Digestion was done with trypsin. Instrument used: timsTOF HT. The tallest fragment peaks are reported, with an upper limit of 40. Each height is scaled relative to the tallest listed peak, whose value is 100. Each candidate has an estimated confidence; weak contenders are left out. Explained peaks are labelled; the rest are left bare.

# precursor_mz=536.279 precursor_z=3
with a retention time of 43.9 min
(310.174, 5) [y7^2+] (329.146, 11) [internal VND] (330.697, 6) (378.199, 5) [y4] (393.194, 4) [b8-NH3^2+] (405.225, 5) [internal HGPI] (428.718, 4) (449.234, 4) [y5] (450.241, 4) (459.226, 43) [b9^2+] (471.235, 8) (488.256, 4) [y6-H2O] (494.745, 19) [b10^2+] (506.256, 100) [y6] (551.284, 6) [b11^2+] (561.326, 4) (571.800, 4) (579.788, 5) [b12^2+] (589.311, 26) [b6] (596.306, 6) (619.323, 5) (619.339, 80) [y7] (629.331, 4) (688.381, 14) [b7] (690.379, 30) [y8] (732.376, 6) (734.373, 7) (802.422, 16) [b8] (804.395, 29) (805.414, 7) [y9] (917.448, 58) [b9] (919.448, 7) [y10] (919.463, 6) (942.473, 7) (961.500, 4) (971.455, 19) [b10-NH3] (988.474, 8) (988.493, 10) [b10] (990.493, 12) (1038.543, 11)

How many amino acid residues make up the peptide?
The peptide has 17 residues.

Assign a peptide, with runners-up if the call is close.
SPHGPIVNDALGASSGK
Confidence: 99%

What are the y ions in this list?
y4, y5, y6, y7, y8, y9 and y10.

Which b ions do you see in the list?
b6, b7, b8, b9, b10, b11 and b12.

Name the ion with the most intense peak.
The signal at m/z 506.256 corresponds to y6, namely the last 6 residues (GASSGK), charge 1+.